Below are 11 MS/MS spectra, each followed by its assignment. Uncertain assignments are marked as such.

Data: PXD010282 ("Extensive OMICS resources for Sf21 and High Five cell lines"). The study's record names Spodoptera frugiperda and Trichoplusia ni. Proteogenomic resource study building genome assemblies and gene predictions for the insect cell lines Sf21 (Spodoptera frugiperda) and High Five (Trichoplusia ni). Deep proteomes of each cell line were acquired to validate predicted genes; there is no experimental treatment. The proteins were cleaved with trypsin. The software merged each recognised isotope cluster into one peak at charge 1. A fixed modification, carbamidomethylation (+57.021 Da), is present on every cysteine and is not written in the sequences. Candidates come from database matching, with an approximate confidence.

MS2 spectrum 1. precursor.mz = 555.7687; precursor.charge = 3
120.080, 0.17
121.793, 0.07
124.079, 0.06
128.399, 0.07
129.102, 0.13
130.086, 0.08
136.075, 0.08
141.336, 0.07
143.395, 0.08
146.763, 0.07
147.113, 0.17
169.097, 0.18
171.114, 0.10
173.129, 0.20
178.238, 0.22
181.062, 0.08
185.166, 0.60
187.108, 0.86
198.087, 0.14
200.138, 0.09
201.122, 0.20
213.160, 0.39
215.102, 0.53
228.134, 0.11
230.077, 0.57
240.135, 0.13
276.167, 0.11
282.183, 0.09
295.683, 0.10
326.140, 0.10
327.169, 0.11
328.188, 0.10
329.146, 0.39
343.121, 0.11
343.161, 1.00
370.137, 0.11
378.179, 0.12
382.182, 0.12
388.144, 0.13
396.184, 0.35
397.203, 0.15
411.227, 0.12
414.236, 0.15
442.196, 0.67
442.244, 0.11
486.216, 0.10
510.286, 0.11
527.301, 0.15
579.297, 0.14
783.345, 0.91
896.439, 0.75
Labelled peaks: -
Proposed peptides: unassigned
Observed mass: 1664.284 Da

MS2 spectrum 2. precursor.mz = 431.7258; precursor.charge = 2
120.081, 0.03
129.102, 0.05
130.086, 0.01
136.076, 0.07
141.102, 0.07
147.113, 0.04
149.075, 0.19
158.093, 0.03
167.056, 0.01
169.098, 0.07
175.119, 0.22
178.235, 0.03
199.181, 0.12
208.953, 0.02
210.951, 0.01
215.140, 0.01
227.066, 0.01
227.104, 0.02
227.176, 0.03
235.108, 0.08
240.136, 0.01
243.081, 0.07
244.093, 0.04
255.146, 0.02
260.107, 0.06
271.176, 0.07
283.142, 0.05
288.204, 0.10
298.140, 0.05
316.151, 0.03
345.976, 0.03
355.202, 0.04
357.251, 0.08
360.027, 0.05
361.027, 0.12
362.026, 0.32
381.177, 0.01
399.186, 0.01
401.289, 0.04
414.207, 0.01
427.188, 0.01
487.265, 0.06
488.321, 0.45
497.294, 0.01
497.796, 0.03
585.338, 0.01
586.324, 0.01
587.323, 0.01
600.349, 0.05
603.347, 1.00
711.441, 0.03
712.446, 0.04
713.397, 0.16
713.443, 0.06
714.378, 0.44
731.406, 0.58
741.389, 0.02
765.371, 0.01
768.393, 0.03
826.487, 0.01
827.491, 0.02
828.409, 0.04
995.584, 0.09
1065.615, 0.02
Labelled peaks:
175.119	y1 +R
288.204	y2 +I
401.289	y3 +L
488.321	y4 +S
603.347	y5 +D
731.406	y6 +Q
260.107	b2 +MQ
158.093	y1-NH3
271.176	y2-NH3
585.338	y5-H2O
586.324	y5-NH3
713.397	y6-H2O
714.378	y6-NH3
243.081	b2-NH3
199.181	int LI-CO
227.176	int LI
244.093	int QD
298.140	int DSL-H2O
316.151	int DSL
Proposed peptides:
1) MQDSLIR - confident, 98%
Modifications: none
Monoisotopic mass: 861.4378 Da
Intensity explained: 64%
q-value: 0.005
Organism: Trichoplusia ni
Observed mass: 861.437 Da
Order not fixed by the main ion series: none

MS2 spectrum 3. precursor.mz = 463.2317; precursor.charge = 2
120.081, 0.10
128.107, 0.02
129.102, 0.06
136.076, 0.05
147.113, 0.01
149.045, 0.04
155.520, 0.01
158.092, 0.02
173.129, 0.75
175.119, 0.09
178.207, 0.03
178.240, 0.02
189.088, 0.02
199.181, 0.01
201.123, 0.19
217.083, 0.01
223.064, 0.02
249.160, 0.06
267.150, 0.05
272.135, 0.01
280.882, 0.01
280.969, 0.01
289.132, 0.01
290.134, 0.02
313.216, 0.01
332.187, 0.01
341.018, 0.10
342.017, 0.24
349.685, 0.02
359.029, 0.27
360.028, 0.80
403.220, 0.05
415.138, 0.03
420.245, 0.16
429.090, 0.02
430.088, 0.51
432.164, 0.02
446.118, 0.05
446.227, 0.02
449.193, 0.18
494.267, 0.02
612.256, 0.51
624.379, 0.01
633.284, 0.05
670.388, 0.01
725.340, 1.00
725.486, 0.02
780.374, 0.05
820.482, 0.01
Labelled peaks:
175.119	y1 +R
449.193	y3 +CN
612.256	y4 +Y
725.340	y5 +L
201.123	b2 +SI
158.092	y1-NH3
272.135	y2-NH3
432.164	y3-NH3
173.129	a2
136.076	imm(Y)
Proposed peptides:
1) SILYCNR - possible, 60%
Observed mass: 924.449 Da

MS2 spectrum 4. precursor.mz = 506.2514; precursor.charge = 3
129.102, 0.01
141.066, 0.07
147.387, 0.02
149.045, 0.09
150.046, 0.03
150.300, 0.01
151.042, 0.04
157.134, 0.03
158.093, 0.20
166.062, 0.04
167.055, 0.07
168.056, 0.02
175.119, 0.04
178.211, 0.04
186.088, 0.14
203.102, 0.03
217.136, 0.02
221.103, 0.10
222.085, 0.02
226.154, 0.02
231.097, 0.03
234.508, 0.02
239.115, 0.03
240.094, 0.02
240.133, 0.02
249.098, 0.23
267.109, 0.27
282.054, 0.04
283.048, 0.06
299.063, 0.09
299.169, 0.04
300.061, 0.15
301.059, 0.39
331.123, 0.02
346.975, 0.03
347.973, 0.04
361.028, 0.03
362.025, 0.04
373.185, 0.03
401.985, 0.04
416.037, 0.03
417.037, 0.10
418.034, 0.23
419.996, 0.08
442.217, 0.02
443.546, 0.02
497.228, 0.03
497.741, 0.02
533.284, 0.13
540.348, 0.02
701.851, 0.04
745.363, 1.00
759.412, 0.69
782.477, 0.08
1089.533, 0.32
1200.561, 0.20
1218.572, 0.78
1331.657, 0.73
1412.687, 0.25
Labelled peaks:
175.119	y1 +R
759.412	y6
1089.533	y9 +TND
1218.572	y10 +E
1331.657	y11 +I
701.851	y12++ +A
186.088	b2 +NA
299.169	b3 +I
1200.561	y10-H2O
158.093	a2
203.102	int ET-CO
231.097	int ET
331.123	int TND
Proposed peptides:
1) NAIETNDPTRTER - likely, 70%
Observed mass: 1515.732 Da

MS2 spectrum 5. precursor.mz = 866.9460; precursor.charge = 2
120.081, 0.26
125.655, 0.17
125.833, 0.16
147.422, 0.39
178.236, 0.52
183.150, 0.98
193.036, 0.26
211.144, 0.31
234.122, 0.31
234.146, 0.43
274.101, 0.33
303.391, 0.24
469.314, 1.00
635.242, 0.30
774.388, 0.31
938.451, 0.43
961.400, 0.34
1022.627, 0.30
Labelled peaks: -
Proposed peptides: unidentified
Observed mass: 1731.877 Da

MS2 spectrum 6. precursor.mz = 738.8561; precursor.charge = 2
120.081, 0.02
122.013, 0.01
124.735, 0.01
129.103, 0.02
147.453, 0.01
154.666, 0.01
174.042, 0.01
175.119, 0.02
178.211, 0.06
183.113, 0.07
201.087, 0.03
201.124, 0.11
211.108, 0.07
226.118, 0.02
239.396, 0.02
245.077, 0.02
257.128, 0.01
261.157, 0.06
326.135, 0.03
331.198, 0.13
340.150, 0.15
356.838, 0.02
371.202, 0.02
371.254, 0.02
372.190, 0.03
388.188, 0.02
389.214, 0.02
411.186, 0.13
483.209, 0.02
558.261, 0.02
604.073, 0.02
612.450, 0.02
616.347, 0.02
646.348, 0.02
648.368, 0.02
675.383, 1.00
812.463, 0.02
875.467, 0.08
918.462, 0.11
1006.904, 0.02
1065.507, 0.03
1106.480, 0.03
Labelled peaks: -
Proposed peptides: no peptide assigned
Observed mass: 1475.698 Da

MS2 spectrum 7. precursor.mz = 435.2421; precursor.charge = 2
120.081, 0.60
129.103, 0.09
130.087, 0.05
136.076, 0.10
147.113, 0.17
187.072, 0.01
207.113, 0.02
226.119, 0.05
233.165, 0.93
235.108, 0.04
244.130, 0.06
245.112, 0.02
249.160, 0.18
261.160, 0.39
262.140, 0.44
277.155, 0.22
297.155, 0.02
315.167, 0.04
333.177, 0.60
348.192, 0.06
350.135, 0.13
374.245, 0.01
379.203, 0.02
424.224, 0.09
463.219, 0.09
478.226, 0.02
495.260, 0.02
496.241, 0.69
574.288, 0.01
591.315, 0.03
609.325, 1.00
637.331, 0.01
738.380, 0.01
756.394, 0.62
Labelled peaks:
147.113	y1 +K
262.140	y2 +D
333.177	y3 +A
496.241	y4 +Y
609.325	y5 +L
756.394	y6 +F
261.160	b2 +LF
374.245	b3 +L
129.103	y1-H2O
130.087	y1-NH3
244.130	y2-H2O
245.112	y2-NH3
315.167	y3-H2O
478.226	y4-H2O
591.315	y5-H2O
738.380	y6-H2O
233.165	a2
187.072	int AD
207.113	int YA-CO
235.108	int YA
249.160	int LY-CO
277.155	int LY
348.192	int LYA
350.135	int YAD
424.224	int FLY
463.219	int LYAD
495.260	int FLYA
120.081	imm(F)
136.076	imm(Y)
Proposed peptides:
1) LFLYADK - probable, 95%
Modifications: none
Monoisotopic mass: 868.4695 Da
Intensity explained: 98%
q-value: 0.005
Observed mass: 868.470 Da
Order not fixed by the main ion series: none

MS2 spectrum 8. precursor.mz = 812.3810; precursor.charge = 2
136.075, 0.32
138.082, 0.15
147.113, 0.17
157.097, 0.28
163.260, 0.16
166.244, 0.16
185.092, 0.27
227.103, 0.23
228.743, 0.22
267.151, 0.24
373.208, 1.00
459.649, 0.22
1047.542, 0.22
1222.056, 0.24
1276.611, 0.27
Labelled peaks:
147.113	y1 +K
373.208	y3 +PE
1047.542	y9
1276.611	y11 +DN
185.092	b2 +SP
157.097	a2
227.103	int PE
136.075	imm(Y)
Proposed peptides:
1) SPYDNSEIMLTPEK - probable, 90%
Modifications: none
Monoisotopic mass: 1622.7498 Da
Intensity explained: 67%
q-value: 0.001
Organism: Trichoplusia ni
Observed mass: 1622.747 Da
Order not fixed by the main ion series: S1-P2, D4-N5, S6-T11, P12-E13

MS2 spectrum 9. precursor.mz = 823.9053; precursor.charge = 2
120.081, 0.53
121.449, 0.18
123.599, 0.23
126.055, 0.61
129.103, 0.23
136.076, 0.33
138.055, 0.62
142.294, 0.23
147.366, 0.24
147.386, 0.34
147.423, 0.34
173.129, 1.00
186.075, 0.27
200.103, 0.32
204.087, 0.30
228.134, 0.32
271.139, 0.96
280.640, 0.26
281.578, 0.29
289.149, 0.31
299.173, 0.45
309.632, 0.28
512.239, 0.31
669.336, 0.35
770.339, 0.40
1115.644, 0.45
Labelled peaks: -
Proposed peptides: unidentified
Observed mass: 1645.796 Da

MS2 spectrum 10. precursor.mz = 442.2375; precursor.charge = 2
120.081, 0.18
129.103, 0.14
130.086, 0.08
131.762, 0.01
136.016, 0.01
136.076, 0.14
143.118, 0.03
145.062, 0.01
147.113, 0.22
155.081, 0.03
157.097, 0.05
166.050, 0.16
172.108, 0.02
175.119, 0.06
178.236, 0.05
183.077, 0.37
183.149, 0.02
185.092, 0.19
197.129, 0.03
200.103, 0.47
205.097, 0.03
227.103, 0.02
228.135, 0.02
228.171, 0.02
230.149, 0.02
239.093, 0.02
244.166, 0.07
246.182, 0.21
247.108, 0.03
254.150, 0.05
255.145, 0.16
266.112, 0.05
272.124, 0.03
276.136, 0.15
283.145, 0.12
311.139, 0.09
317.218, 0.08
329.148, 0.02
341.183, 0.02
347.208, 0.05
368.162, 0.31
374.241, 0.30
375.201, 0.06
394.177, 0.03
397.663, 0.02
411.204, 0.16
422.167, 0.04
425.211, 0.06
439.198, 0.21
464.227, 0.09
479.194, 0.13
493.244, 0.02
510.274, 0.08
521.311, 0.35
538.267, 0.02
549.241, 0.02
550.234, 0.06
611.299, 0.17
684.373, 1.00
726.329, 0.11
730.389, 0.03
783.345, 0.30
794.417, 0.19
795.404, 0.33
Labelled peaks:
147.113	y1 +K
246.182	y2 +V
317.218	y3 +A
374.241	y4 +G
521.311	y5 +F
684.373	y6 +Y
200.103	b2 +AQ
129.103	y1-H2O
130.086	y1-NH3
228.171	y2-H2O
795.404	y7-NH3
183.077	b2-NH3
549.241	b5-H2O
550.234	b5-NH3
172.108	a2
205.097	int FG
228.135	int GAV
276.136	int FGA
283.145	int YF-CO
311.139	int YF
368.162	int YFG
375.201	int FGAV
439.198	int QYF
120.081	imm(F)
136.076	imm(Y)
Proposed peptides:
1) AQYFGAVK - confident, 98%
Modifications: none
Monoisotopic mass: 882.4600 Da
Intensity explained: 65%
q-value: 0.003
Organism: Trichoplusia ni
Observed mass: 882.460 Da
Order not fixed by the main ion series: A1-Q2

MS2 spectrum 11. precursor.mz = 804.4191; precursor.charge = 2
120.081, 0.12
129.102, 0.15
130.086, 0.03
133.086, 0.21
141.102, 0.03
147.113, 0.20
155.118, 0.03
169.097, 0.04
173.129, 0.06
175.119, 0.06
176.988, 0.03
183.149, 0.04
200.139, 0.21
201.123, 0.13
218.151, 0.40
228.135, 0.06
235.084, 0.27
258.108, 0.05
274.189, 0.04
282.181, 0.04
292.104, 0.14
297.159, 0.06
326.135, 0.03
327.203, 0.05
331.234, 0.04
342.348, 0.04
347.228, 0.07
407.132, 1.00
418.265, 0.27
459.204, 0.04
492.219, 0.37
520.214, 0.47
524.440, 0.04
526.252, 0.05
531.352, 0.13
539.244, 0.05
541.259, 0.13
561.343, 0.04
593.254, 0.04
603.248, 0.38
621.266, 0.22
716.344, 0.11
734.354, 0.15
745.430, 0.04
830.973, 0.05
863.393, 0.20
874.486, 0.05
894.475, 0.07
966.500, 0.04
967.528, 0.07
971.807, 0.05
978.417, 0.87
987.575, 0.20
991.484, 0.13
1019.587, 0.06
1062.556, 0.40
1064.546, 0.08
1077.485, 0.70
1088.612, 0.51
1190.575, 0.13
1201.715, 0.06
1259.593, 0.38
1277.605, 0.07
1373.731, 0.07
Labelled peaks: -
Proposed peptides: unknown
Observed mass: 1606.824 Da